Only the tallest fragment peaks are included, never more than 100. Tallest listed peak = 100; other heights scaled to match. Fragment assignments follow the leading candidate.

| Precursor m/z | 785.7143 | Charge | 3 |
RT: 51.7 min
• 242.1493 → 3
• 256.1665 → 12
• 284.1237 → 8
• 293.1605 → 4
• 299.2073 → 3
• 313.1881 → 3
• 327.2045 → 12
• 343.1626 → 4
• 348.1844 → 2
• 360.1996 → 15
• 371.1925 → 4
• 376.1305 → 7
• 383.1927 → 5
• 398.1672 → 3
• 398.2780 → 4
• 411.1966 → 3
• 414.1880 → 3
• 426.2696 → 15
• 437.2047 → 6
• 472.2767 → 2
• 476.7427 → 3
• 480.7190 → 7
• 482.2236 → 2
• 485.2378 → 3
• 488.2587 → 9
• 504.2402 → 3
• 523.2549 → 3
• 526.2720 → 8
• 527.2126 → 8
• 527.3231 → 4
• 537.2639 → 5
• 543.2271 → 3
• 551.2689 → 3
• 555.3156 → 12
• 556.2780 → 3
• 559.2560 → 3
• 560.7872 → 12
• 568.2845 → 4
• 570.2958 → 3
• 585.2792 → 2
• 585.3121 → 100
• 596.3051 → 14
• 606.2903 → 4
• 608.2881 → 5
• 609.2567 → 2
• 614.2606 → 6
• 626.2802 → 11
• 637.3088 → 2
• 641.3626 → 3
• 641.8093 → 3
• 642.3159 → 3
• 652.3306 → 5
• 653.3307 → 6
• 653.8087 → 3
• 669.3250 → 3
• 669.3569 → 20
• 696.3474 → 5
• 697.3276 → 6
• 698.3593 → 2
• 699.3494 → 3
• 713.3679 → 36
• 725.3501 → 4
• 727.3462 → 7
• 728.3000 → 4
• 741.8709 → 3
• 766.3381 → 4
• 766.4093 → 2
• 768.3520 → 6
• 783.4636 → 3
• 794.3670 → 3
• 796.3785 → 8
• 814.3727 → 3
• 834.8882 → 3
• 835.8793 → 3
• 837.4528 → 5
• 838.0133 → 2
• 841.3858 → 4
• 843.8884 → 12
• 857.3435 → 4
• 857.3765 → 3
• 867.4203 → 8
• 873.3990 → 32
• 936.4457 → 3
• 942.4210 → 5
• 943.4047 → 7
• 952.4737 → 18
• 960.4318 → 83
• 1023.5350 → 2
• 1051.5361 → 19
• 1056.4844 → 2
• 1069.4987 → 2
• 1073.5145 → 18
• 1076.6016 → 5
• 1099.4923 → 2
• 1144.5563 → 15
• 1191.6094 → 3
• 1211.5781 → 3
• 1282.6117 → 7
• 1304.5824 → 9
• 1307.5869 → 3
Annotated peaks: internal AAV 242.1493, b3 256.1665, internal PAD 284.1237, y5 2+ 293.1605, a4 299.2073, b4 327.2045, internal VEN 343.1626, y3 360.1996, internal AAVE 371.1925, internal SC[Carbamidomethyl]Q 376.1305, internal PADV 383.1927, internal NPAD 398.1672, a5 398.2780, internal QPQG 411.1966, b5 426.2696, y7 2+ 437.2047, y8 2+ 480.7190, y4 488.2587, a6 527.3231, y9 2+ 537.2639, internal PADVC[Carbamidomethyl] 543.2271, b6 555.3156, y5-NH3 568.2845, y5 585.3121, internal PADVC[Carbamidomethyl]A 614.2606, a7 641.3626, b7-NH3 652.3306, b7 669.3569, y6-NH3 696.3474, y6 713.3679, b8 766.4093, y15-H2O 2+ 834.8882, b9 837.4528, y15 2+ 843.8884, y7 873.3990, y8-H2O 942.4210, y8-NH3 943.4047, b10 952.4737, y8 960.4318, b11 1051.5361, y9-NH3 1056.4844, y9 1073.5145, y10 1144.5563, b12 1211.5781, b13 1282.6117, y11 1304.5824
Potential peptides: {"AIAAVENPADVC[Carbamidomethyl]AISC[Carbamidomethyl]QPQGQR": "near certain"}
Modified residues: carbamidomethylation on C12 and carbamidomethylation on C16; Elemental formula: C96H159N31O34S2; Precursor mass error: +4.4 ppm; Intensity explained: 72%; Bonds covered: 17 of 21; Observed mass: 2354.121 Da; Residues the ladder does not order: A1-A3, G20-R22

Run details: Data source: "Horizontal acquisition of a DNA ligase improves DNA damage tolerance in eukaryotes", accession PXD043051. The specimen is from Adineta vaga. Experimental condition: material: whole animal soluble protein extract. Protease: trypsin. Data were collected on timsTOF Pro.